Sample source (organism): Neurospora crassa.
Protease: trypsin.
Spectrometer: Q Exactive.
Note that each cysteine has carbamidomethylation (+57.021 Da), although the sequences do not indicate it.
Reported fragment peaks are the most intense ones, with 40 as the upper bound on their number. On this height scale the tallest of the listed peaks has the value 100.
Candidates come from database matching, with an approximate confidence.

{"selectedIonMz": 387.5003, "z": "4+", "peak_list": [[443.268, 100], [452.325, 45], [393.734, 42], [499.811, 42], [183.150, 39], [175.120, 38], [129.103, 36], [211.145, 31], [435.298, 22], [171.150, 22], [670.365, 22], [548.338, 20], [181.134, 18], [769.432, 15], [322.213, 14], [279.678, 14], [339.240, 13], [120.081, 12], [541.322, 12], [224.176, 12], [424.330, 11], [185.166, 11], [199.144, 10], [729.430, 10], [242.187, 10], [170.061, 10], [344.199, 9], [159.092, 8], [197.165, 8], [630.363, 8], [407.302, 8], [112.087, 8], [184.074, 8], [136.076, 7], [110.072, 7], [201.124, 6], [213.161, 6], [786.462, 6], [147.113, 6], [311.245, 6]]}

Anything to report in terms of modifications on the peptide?
No, none.

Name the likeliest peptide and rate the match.
- KLPLPIVVELNRR, very high

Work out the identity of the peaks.
443.268 = y7^2, 452.325 = b4, 393.734 = y6^2, 499.811 = y8^2, 183.150 = internal LP-CO, 175.120 = y1, 211.145 = internal LP, 435.298 = b4-NH3, 171.150 = internal VV-CO, 670.365 = y5-NH3, 548.338 = y9^2, 769.432 = y6-NH3, 322.213 = b3-NH3, 279.678 = y4^2, 339.240 = b3, 541.322 = y4-NH3, 224.176 = b2-H2O, 424.330 = a4, 185.166 = internal IV-CO, 199.144 = internal VV, 242.187 = b2, 344.199 = y5^2, 112.087 = Imm-R-NH3, 213.161 = internal IV, 786.462 = y6, 311.245 = a3

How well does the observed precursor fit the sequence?
+0.1 ppm, based on a calculated m/z of 387.5002.

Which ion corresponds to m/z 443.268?
The identity of the m/z 443.268 peak is y7^2: the last 7 residues (VVELNRR), charge 2+.

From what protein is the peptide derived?
Glycerol-3-phosphate O-acyltransferase (NCU05985, Q7S211), residues 412 to 424.